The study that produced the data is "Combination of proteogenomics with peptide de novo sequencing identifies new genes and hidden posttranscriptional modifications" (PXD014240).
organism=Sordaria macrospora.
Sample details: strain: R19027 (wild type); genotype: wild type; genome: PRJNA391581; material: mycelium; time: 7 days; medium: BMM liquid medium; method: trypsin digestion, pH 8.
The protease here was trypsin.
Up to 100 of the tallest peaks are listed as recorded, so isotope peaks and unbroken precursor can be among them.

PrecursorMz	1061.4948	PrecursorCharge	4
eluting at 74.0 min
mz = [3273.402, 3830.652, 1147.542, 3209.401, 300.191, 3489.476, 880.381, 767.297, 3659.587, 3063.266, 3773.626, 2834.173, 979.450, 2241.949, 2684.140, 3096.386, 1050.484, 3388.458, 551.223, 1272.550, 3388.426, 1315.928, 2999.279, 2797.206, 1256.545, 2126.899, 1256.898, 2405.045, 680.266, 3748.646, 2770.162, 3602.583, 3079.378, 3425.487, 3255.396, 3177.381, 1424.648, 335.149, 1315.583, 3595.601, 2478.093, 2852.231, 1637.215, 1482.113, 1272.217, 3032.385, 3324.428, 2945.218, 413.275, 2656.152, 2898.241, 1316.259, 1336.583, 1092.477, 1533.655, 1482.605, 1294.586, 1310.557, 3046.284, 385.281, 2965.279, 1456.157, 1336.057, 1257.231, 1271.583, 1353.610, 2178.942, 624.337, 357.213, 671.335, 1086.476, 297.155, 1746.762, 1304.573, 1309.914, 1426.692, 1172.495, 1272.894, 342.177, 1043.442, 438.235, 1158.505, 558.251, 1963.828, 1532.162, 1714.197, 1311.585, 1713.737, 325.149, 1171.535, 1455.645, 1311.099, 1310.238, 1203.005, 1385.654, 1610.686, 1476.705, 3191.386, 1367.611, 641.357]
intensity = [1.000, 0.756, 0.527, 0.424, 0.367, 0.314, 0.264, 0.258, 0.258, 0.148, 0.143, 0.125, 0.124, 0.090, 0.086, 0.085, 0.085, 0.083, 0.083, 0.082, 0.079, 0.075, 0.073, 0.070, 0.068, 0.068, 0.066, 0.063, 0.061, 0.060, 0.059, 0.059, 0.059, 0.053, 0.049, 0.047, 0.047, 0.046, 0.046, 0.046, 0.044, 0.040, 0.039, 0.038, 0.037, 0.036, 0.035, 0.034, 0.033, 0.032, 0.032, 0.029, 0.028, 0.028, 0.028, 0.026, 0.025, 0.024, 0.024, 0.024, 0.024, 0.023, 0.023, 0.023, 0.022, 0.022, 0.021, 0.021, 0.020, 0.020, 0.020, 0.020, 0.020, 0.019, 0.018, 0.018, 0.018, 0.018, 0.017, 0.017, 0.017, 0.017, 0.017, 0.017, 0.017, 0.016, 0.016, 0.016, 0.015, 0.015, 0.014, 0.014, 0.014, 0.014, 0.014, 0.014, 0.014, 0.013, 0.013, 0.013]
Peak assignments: 335.149 [y2 +C(+57.02)R]; 551.223 [y4 +SE]; 680.266 [y5 +E]; 767.297 [y6 +S]; 880.381 [y7 +L]; 979.450 [y8 +V]; 1050.484 [y9 +A]; 1147.542 [y10 +P]; 1367.611 [y12 +GY]; 1424.648 [y13 +G]; 1610.686 [y15 +GE]; 1043.442 [y19(2+)]; 2241.949 [y20 +R]; 2405.045 [y21 +Y]; 1203.005 [y21(2+)]; 1336.057 [y23(2+) +EH]; 2834.173 [y24 +Y]; 3063.266 [y26 +TQ]; 1532.162 [y26(2+)]; 3273.402 [y28 +PL]; 1637.215 [y28(2+)]; 3388.458 [y29 +D]; 3489.476 [y30 +T]; 3602.583 [y31 +L]; 3659.587 [y32 +G]; 3773.626 [y33 +N]; 3830.652 [y34 +G]; 300.191 [b3 +SVL]; 413.275 [b4 +I]; 641.357 [b7 +GNG]; 3096.386 [b28]; 2478.093 [y22-CH4SO]; 2898.241 [y25-CH4SO]; 2945.218 [y25-NH3]; 2999.279 [y26-CH4SO]; 3046.284 [y26-NH3]; 3255.396 [y28-H2O]; 3425.487 [y30-CH4SO]; 3595.601 [y32-CH4SO]; 1963.828 [y35-NH3(2+)]; 624.337 [b7-NH3]; 3079.378 [b28-NH3]; 385.281 [a4]; 342.177 [IGNG internal]
ID: SVLIGNGLTDPLTQYEHYRPM(+15.99)AC(+57.02)GEGGYPAVLSESEC(+57.02)R (99%)
Chemical formula: C181H280N50O62S3 | Calculated monoisotopic mass: 4241.9456 Da | Mass error: +1.1 ppm | Source protein: Carboxypeptidase (SMACR_01911, A0A8S8ZX07) | Protein positions: 303-340 | Taxon: Sordaria macrospora | Observed mass: 4241.950 Da | Residues the ladder does not order: S1-L3, P11-L12, T13-Q14, E16-H17, P20-C23, G24-E25, G27-Y28, S35-E36, C37-R38